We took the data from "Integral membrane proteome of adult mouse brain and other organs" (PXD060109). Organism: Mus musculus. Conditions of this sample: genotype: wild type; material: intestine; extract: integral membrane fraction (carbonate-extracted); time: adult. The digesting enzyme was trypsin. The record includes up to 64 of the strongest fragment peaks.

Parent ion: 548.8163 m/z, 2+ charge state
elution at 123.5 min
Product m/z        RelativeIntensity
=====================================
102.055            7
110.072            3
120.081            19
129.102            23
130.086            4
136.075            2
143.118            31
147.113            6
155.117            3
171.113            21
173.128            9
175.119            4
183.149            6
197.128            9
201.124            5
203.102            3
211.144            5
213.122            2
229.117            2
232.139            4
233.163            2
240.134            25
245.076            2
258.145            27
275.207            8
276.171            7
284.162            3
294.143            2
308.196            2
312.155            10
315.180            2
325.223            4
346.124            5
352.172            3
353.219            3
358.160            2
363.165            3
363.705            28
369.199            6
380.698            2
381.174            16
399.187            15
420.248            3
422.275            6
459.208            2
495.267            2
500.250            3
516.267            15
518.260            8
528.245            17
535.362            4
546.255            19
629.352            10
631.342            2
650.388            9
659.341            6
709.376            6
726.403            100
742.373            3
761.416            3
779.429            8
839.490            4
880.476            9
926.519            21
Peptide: GISLPLFHGR
Confidence: 99%
Error: -0.8 ppm; Cleavages seen: 8 of 9; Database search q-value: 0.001; Protein match: 2-acylglycerol O-acyltransferase 2 (Mogat2, Q80W94); Position in protein: 255-264; Peptide ends: one end was not made by the enzyme
Fragment annotation:
| m/z | ion |
|---|---|
| 110.072 | H immonium |
| 120.081 | F immonium |
| 143.118 | a2 |
| 171.113 | b2 |
| 173.128 | internal IS-CO |
| 175.119 | y1 |
| 183.149 | internal LP-CO |
| 201.124 | internal IS |
| 211.144 | internal LP |
| 232.139 | y2 |
| 240.134 | b3-H2O |
| 258.145 | b3 |
| 315.180 | y5 2+ |
| 352.172 | y3-NH3 |
| 353.219 | b4-H2O |
| 363.705 | y6 2+ |
| 369.199 | y3 |
| 420.248 | y7 2+ |
| 516.267 | y4 |
| 629.352 | y5 |
| 709.376 | y6-NH3 |
| 726.403 | y6 |
| 839.490 | y7 |
| 926.519 | y8 |